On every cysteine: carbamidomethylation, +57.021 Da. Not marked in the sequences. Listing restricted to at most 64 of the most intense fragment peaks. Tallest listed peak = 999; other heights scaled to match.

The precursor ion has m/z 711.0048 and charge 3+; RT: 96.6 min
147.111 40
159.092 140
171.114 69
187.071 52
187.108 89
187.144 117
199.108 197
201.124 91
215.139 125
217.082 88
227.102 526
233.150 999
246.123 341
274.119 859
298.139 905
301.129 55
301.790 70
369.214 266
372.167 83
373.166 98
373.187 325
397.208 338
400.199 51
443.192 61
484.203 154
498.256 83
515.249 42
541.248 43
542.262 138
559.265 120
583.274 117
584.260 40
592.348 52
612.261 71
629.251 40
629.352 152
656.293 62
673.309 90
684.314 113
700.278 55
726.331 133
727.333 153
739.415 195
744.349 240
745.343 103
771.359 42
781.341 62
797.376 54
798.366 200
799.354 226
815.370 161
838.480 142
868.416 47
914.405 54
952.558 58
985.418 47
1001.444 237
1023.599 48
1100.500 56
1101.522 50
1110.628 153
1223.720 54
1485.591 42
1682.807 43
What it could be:
#1 SWVWNAAADVSEGEPEAVTL, 0.99
PTMs: none | Elemental formula: C95H139N23O33 | Theoretical neutral mass: 2129.9906 Da | Mass error: +0.9 ppm | Backbone bonds with an ion: 10 of 19 | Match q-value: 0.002 | Organism: Sordaria macrospora | Observed mass: 2129.993 Da
Peak annotations: 233.150: y2+, 298.139: internal PEA, 274.119: b2+, 227.102: internal EP, 246.123: a2+, 397.208: internal PEAV, 373.187: b3+, 744.349: b6+, 1001.444: b9+, 798.366: b7-NH3+, 199.108: internal EP-CO, 815.370: b7+, 629.352: y6+, 159.092: immonium W, 726.331: b6-H2O+, 215.139: y2-H2O+, 559.265: b4+, 201.124: internal VT, 673.309: b5+, 187.108: internal VS, 217.082: internal SE, 372.167: internal WNA, 498.256: internal PEAVT, 171.114: internal AV, 656.293: b5-NH3+, 1100.500: b10+, 301.129: internal WN, 797.376: b7-H2O+, 187.071: internal AD, 400.199: internal VWN, 868.416: b8-H2O+, 541.248: b4-H2O+

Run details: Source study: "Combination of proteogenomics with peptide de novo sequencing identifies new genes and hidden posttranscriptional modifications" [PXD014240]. Origin (species): Sordaria macrospora. Experimental condition: strain: R19027 (wild type); genotype: wild type; genome: PRJNA391581; material: mycelium; time: 7 days; medium: BMM liquid medium; method: trypsin digestion, pH 8. The proteins were cleaved with trypsin.